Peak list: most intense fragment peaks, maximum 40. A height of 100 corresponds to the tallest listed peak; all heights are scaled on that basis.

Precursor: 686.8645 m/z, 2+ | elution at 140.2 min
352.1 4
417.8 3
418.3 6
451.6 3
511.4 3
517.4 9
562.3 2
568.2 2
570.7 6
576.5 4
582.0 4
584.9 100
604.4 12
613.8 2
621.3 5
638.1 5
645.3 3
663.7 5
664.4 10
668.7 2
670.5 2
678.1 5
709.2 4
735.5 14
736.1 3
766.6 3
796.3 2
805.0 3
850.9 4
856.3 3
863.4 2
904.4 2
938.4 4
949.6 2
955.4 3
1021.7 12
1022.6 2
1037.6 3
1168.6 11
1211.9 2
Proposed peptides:
#1 [TMTpro]-IVFADGNFW	99%
Elemental formula: C61[13C]7H94N12[15N]2O16
Bonds covered: 6 of 8
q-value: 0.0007
Protein: Ornithine aminotransferase, mitochondrial (Oat, P29758)
Species: Mus musculus
Peptide ends: one end was not made by the enzyme
Annotated peaks: 352.1: y_2; 418.3: b_1; 517.4: b_2; 664.4: b_3; 709.2: y_6; 735.5: b_4; 856.3: y_7; 938.4: y_8-NH3; 955.4: y_8; 1021.7: b_7; 1022.6: b_7 13C; 1168.6: b_8

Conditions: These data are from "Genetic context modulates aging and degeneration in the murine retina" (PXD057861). The origin of the sample is Mus musculus. The sample: material: retina; mixed conditions: nine mouse strains at 4, 12 and 18 months, both sexes, plus pooled carrier channel. Digested with trypsin. Note that the data were acquired on Orbitrap Eclipse with CID fragmentation. MS2 resolution: low (0.5 m/z tolerance).